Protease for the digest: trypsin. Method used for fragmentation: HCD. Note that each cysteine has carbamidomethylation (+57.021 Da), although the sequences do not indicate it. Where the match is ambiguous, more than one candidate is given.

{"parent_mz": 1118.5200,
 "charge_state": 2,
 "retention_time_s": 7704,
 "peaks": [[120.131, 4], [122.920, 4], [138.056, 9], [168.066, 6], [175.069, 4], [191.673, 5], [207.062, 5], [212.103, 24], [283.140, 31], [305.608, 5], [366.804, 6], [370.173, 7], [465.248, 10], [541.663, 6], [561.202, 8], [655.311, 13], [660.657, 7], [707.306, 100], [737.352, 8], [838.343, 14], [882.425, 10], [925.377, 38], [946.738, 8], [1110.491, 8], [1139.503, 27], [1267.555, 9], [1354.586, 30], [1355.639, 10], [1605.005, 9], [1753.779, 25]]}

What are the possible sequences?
{"PNASLGDVQSGATISMPCSTDK": "99%"}

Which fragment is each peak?
y6 at 707.306, y7 at 838.343, y8 at 925.377, y10 at 1139.503, y12 at 1267.555, y13 at 1354.586, y17 at 1753.779, b2 at 212.103, b3 at 283.140, b4 at 370.173, b7 at 655.311, b9 at 882.425, b5-18 at 465.248, b8-17 at 737.352, PCSTD internal at 561.202

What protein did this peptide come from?
Spindle assembly abnormal protein 6 homolog (SASS6, Q6UVJ0), residues 568 to 589.

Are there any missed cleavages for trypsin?
No.

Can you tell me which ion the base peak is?
m/z 707.306 is assigned as y6, that is, the last 6 residues (PCSTDK), charge 1+.

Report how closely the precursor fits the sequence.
+4.8 ppm, based on a calculated m/z of 1118.5147.